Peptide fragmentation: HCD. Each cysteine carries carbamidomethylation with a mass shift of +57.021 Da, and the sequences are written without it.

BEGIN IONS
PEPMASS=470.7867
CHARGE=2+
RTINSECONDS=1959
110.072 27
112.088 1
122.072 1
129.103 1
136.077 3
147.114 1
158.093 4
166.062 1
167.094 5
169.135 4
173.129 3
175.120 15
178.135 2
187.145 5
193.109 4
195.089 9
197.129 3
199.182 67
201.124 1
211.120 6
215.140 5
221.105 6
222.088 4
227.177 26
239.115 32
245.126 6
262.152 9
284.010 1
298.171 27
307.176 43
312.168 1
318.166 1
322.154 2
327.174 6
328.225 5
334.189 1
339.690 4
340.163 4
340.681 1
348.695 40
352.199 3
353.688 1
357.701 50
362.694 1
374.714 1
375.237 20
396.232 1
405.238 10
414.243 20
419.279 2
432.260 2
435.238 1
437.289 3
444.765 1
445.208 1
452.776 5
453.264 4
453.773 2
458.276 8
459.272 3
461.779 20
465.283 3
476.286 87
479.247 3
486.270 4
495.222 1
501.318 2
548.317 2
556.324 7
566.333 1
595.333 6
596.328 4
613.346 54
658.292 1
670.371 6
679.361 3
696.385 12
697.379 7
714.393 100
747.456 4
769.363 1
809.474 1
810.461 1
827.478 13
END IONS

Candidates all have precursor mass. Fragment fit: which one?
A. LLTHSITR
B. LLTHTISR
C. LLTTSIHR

B (LLTHTISR). Counting the matched b and y ions gives 11 for A, 14 for B and 9 for C.

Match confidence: secure, 99%
Peaks accounted for:
* 110.072 = imm(H)
* 112.088 = imm(R-NH3)
* 158.093 = y1-NH3
* 173.129 = internal-IS-CO
* 175.120 = y1
* 187.145 = internal-LT-CO
* 197.129 = internal-LT-H2O
* 199.182 = a2
* 201.124 = internal-IS
* 211.120 = internal-TH-CO
* 215.140 = internal-LT
* 221.105 = internal-TH-H2O
* 227.177 = b2
* 239.115 = internal-TH
* 245.126 = y2-NH3
* 262.152 = y2
* 298.171 = y5-H2O^2
* 307.176 = y5^2
* 322.154 = internal-THT-H2O
* 328.225 = b3
* 334.189 = internal-LTH-H2O
* 340.163 = internal-THT
* 348.695 = y6-H2O^2
* 352.199 = internal-LTH
* 357.701 = y6^2
* 375.237 = y3
* 405.238 = y7-H2O^2
* 414.243 = y7^2
* 437.289 = a4
* 458.276 = y4-H2O
* 461.779 = prec-H2O^2
* 465.283 = b4
* 476.286 = y4
* 548.317 = b5-H2O
* 566.333 = b5
* 595.333 = y5-H2O
* 613.346 = y5
* 696.385 = y6-H2O
* 714.393 = y6
* 809.474 = y7-H2O
* 827.478 = y7